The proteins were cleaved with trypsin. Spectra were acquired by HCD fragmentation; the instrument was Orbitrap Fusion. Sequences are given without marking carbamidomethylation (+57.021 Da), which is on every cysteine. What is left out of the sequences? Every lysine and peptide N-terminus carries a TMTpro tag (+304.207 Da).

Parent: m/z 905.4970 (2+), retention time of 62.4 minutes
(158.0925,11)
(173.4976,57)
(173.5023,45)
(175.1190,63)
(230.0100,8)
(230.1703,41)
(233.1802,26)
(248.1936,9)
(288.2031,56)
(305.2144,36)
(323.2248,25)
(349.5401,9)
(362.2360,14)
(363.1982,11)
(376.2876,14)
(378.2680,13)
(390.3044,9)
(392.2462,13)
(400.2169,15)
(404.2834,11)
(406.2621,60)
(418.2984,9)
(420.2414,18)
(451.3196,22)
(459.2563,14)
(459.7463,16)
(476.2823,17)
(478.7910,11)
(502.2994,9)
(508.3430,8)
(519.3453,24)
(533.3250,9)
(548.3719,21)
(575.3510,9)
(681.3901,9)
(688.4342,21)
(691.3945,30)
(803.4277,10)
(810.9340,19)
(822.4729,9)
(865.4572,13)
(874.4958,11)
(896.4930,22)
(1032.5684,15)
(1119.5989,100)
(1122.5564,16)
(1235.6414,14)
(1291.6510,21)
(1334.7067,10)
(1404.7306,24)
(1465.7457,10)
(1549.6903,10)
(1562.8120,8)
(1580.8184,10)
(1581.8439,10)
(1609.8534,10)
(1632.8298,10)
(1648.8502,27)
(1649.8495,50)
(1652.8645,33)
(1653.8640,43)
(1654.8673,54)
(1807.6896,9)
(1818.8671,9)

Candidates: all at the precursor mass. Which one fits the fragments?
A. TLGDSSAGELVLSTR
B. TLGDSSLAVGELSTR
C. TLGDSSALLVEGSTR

A. The b and y ions that match come to 17 for A, 12 for B and 11 for C.

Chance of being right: 99%
Ion assignments: 175.12 is y1; 363.20 is y3; 476.28 is y4; 575.35 is y5; 688.43 is y6; 874.50 is y8; 1032.57 is y10; 1119.60 is y11; 1291.65 is y13; 1404.73 is y14; 406.26 is b1; 519.35 is b2; 691.39 is b4; 865.46 is b6; 1122.56 is b9; 1235.64 is b10; 1334.71 is b11; 158.09 is y1-NH3; 459.26 is y4-NH3; 378.27 is a1; 548.37 is a3; 896.49 is parent-H2O++; 305.21 is whole tag